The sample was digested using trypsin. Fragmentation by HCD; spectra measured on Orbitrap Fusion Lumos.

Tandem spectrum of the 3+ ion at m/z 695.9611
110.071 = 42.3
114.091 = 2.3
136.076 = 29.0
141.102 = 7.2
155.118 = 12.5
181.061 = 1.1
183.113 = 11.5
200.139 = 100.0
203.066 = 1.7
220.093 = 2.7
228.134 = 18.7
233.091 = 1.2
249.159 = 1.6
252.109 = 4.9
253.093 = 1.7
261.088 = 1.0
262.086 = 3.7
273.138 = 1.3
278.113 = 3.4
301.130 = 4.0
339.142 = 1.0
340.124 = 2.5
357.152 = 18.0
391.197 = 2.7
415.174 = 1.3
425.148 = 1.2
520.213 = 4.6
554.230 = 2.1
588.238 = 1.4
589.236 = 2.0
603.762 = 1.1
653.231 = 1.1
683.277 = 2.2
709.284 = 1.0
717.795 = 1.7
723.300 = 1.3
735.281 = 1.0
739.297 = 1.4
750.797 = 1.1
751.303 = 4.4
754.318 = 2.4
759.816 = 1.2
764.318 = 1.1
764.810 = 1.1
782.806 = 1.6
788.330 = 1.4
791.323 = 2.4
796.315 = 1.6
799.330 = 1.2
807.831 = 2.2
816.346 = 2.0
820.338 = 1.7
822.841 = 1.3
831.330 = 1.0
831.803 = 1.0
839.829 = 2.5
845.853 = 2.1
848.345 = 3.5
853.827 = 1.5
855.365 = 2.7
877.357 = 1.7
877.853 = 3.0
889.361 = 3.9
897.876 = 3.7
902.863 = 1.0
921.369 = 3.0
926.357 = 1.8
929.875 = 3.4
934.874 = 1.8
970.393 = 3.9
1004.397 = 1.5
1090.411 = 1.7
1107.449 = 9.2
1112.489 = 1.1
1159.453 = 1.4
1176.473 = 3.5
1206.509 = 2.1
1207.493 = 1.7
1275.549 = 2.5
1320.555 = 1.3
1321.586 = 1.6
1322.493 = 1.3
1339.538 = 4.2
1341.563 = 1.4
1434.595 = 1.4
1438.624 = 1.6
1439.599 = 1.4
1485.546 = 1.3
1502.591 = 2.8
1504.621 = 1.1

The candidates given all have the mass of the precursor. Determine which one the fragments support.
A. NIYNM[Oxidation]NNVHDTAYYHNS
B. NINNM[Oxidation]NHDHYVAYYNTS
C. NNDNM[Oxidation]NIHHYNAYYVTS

Which one? A, NIYNM[Oxidation]NNVHDTAYYHNS. Compare the matched b and y ions: 19 for A, 3 for B and 0 for C.

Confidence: high
Peaks accounted for: H immonium (110.071), Y immonium (136.076), a(2) (200.139), y(2)-NH3 (203.066), y(2) (220.093), b(2) (228.134), HN internal (252.109), HD internal (253.093), NM[Oxidation] internal (262.086), YN internal (278.113), YH internal (301.130), y(3)-H2O (339.142), y(3)-NH3 (340.124), y(3) (357.152), b(3) (391.197), YHN internal (415.174), YNM[Oxidation] internal (425.148), y(4) (520.213), y(9)++ (554.230), y(10)++ (603.762), y(5) (683.277), y(12)-NH3++ (709.284), y(12)++ (717.795), y(6) (754.318), y(13)-NH3++ (782.806), y(13)++ (791.323), y(14)-CH4SO++ (816.346), y(14)-NH3++ (839.829), y(14)++ (848.345), y(7) (855.365), y(15)-CH4SO++ (897.876), y(15)-NH3++ (921.369), y(15)++ (929.875), y(8) (970.393), y(9)-NH3 (1090.411), y(9) (1107.449), y(10) (1206.509), y(11) (1320.555), y(12) (1434.595)